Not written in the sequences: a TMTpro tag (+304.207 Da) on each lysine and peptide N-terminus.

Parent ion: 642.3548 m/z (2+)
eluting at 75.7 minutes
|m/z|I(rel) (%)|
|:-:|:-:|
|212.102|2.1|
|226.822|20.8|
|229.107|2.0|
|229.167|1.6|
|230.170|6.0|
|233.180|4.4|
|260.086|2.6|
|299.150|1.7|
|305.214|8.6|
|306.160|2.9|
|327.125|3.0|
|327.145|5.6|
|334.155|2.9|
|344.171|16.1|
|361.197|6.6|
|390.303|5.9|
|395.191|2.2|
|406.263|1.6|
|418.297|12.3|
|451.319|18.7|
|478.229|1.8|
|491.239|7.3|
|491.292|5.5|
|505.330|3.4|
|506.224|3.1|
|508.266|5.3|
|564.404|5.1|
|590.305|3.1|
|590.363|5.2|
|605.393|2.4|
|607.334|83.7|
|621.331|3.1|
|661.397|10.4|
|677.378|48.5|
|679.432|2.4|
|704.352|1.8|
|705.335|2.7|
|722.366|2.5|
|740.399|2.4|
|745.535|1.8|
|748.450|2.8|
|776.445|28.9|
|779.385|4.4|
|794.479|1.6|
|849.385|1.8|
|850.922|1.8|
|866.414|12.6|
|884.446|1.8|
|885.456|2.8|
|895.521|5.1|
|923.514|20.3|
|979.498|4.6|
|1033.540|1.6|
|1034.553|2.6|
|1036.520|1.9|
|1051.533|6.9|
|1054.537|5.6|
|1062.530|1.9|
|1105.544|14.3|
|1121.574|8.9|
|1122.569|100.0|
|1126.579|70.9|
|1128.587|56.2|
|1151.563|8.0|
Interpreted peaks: 361.197 y(2), 508.266 y(3), 607.334 y(4), 722.366 y(5), 779.385 y(6), 866.414 y(7), 418.297 b(1), 505.330 b(2), 677.378 b(4), 776.445 b(5), 923.514 b(6), 344.171 y(2)-NH3, 491.239 y(3)-NH3, 590.305 y(4)-NH3, 704.352 y(5)-H2O, 705.335 y(5)-NH3, 849.385 y(7)-NH3, 390.303 a(1), 748.450 a(5), 895.521 a(6), 260.086 SGD internal, 305.214 cleaved tag
Best hit: LSGDVFWR
Certainty: 99%
Alternatives: none in contention
Modifications: only the fixed ones | Elemental formula: C54[13C]7H91N13[15N]2O15 | Error: -3.4 ppm | Explained intensity: 41% | Protein's organism: Bdellovibrio bacteriovorus | Measured neutral mass: 1282.695 Da

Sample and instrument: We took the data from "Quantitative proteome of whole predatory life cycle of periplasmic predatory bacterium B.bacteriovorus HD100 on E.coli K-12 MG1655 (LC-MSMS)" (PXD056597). The material is from Bdellovibrio bacteriovorus HD100. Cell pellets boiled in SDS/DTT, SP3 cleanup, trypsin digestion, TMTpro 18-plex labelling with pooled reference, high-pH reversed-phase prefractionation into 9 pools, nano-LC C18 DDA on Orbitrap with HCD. Experimental condition: strain: HD100 and K-12 MG1655; material: cell pellet; genotype: wild type; medium: Ca/HEPES buffer. The digest was prepared with trypsin. Spectrometer: Orbitrap Fusion Lumos.